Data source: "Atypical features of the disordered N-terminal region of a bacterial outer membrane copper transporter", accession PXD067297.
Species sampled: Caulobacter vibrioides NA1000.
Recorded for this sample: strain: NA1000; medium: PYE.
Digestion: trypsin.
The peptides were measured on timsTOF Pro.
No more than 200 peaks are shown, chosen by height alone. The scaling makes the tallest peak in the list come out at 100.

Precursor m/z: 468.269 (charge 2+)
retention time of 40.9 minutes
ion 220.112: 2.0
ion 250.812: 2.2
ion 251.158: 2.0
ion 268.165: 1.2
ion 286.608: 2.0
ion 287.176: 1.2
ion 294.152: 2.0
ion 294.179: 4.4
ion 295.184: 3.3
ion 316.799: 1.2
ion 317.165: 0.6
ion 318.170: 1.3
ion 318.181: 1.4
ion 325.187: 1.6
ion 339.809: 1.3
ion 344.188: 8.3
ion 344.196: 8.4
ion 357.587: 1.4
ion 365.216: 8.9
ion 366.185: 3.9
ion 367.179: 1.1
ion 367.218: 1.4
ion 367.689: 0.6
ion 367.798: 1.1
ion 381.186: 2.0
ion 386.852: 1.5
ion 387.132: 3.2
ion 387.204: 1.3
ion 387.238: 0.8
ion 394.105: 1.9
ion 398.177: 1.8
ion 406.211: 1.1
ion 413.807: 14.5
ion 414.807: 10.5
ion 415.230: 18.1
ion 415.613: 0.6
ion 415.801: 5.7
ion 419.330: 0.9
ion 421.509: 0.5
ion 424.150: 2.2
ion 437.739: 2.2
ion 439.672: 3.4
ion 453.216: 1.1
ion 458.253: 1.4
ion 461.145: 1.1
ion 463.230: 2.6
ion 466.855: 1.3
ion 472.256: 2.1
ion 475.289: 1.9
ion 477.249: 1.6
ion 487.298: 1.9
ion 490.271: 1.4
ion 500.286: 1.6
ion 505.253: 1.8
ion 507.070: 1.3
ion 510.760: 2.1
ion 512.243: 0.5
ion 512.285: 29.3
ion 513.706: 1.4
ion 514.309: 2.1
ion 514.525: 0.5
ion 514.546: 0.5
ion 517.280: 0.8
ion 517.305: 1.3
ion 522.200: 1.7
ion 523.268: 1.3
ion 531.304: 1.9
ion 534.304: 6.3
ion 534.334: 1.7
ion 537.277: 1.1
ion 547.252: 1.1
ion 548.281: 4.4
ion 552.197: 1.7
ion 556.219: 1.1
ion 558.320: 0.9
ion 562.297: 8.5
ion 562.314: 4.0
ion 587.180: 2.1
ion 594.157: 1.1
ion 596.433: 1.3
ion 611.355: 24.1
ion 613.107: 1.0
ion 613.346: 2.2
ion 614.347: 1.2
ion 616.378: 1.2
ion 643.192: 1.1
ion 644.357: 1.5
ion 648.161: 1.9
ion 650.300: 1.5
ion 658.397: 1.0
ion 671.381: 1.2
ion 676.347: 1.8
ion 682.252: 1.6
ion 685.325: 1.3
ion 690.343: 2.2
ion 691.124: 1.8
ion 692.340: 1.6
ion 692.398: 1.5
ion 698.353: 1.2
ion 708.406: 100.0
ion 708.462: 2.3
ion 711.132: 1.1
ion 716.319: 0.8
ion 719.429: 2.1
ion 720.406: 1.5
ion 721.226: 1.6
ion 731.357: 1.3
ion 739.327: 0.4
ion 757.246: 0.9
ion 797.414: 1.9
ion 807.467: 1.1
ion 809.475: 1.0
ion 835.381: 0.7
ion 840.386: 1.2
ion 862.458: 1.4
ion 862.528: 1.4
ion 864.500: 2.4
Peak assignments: y2 = 294.179 | int VFA = 318.181 | b4 = 325.187 | int PVF = 344.196 | y3 = 365.216 | int PVFA = 415.230 | y4 = 512.285 | int PVFAF = 562.297 | y5 = 611.355 | y6 = 708.406 | y7 = 807.467 | y8 = 864.500
Interpretation: AGVPVFAFK
Estimated probability: 99%
Modifications: none
Molecular formula: C47H70N10O10
Theoretical neutral mass: 934.5276 Da
Share of listed intensity explained: 51%
Bond coverage: 7 of 8
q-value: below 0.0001
Source protein: Adenosylhomocysteinase (ahcY, Q9ABH0)
Residues: 92-100
Organism: Caulobacter vibrioides
Observed mass: 934.523 Da
Peptide ends: one end was not made by the enzyme
Order taken from the database: F8-K9